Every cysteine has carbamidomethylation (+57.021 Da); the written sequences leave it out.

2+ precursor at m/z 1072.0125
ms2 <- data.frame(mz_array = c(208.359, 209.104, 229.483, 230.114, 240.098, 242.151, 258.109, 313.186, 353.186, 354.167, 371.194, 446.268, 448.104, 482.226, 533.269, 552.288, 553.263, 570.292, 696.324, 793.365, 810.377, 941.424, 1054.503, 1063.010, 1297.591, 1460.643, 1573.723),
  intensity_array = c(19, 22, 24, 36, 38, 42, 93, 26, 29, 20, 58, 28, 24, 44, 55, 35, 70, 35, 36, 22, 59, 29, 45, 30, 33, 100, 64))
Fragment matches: 533.269 -> y5 | 810.377 -> y7 | 941.424 -> y8 | 1054.503 -> y9 | 1297.591 -> y11 | 1460.643 -> y12 | 1573.723 -> y13 | 258.109 -> b2 | 371.194 -> b3 | 570.292 -> b5 | 240.098 -> b2-18 | 353.186 -> b3-18 | 354.167 -> b3-17 | 482.226 -> b4-17 | 553.263 -> b5-17 | 230.114 -> a2 | 1063.010 -> p-18^2 | 242.151 -> int LQ | 313.186 -> int LQA
Top candidate: QELQAIYNELMNYTNGNK
Confidence: high
Modifications: none | Theoretical neutral mass: 2142.0052 Da | Error: +2.5 ppm | Backbone bonds with an ion: 9 of 17 | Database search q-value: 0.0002 | Residues the ladder does not order: Q1-E2, Q4-A5, N8-E9, N12-Y13, T14-K18

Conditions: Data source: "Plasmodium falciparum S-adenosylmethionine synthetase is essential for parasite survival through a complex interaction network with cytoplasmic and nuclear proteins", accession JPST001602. Sample conditions: organism: Plasmodium falciparum; strain: NF54; extract: streptavidin pull-down of biotinylated proteins; method: nanoLC-MS/MS Orbitrap Exploris 480 DDA positive mode. The enzyme used for digestion was trypsin. The technique used to fragment the peptides was HCD.